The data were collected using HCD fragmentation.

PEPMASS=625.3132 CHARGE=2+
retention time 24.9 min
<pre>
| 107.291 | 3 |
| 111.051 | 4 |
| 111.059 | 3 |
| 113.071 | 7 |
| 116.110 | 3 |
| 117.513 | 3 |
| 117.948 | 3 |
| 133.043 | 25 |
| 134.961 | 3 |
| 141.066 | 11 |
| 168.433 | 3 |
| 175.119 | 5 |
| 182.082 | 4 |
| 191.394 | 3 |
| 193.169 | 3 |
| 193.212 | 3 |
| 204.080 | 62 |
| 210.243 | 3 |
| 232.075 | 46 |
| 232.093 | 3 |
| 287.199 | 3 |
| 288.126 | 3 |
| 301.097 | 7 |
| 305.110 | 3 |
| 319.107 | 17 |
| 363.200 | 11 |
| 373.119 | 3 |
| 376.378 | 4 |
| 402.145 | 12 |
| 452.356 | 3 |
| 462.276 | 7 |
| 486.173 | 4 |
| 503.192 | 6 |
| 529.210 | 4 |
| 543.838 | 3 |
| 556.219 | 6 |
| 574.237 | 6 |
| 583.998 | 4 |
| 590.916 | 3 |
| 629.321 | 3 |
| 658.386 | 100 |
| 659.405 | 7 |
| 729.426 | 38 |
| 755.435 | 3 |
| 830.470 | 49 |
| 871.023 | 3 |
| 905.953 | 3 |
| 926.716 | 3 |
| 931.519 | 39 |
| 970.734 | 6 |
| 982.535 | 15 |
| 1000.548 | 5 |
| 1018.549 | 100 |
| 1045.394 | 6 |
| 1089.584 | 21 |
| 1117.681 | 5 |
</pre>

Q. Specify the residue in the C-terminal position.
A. Arginine (R)

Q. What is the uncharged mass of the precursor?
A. Applying (m/z − 1.00728) × 2 yields 1248.612 Da.

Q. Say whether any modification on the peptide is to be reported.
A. Yes, report carbamidomethylation on C1.

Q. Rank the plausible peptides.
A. C[Carbamidomethyl]ASTTAPVVSTR
Match probability: 99%
Other contenders: -

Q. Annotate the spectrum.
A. 133.043 = a1, 175.119 = y1, 204.080 = a2, 232.075 = b2, 301.097 = b3-H2O, 319.107 = b3, 363.200 = y3, 402.145 = b4-H2O, 503.192 = b5-H2O, 658.386 = y6, 729.426 = y7, 830.470 = y8, 931.519 = y9, 1000.548 = y10-H2O, 1018.549 = y10, 1089.584 = y11